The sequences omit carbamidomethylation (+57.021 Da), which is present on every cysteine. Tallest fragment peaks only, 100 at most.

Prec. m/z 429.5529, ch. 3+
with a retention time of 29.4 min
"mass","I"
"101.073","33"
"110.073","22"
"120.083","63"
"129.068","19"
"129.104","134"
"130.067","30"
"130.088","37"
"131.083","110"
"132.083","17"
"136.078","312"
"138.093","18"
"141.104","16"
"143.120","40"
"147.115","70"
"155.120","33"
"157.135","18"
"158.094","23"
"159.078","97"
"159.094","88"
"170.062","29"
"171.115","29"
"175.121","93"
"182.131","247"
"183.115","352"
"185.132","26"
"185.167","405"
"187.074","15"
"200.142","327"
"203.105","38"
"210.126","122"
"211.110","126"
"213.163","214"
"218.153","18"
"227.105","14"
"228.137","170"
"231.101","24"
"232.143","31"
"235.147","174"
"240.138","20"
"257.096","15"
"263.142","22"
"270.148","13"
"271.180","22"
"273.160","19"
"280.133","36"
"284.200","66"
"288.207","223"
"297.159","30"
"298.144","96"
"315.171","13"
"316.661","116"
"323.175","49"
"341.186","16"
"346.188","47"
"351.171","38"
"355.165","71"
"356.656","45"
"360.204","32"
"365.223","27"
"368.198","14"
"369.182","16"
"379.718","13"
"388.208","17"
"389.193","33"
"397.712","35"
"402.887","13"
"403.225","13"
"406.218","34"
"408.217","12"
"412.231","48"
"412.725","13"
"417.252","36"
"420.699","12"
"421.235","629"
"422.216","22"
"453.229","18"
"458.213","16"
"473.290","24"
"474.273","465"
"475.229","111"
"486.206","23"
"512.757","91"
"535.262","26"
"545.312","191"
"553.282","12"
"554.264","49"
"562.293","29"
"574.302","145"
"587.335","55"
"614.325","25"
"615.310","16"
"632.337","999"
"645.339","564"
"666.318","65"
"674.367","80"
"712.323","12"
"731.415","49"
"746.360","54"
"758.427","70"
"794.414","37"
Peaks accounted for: y1 = 147.115, y2 = 218.153, y3 = 365.223, y3++ = 183.115, y6 = 666.318, y7 = 794.414, y7++ = 397.712, y9++ = 512.757, y10++ = 562.293, b2 = 263.142, y1-H2O = 129.104, y1-NH3 = 130.088, y2-H2O = 200.142, y7-NH3++ = 389.193, y8-H2O++ = 453.229, y10-H2O++ = 553.282, b4-H2O = 475.229, a2 = 235.147, immonium F = 120.083, immonium Y = 136.078
Candidate sequences:
1. YVTEKGEDFAK (99%)
Elemental formula: C58H87N13O20; Monoisotopic mass: 1285.6190 Da; Intensity explained: 22%; Source protein: Peptide ABC transporter substrate-binding protein (RAK27_15790, A0AAW9JWV7); Taxon: Carnobacterium maltaromaticum; Neutral mass: 1285.637 Da
Apparently also in the isolation window: QVSAGELR, charge 2, m/z 430.24; its peaks: y1 = 175.121, b2 = 228.137, y2 = 288.207, b3 = 315.171, y3 = 417.252, y4 = 474.273, y5 = 545.312, y7 = 731.415

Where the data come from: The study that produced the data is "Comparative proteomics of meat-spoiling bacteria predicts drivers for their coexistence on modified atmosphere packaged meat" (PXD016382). Sample conditions: material: bacterial cells; medium: meat simulation medium; time: exponential growth phase. For digestion, trypsin was used. Recorded with HCD fragmentation (instrument: Q Exactive HF-X).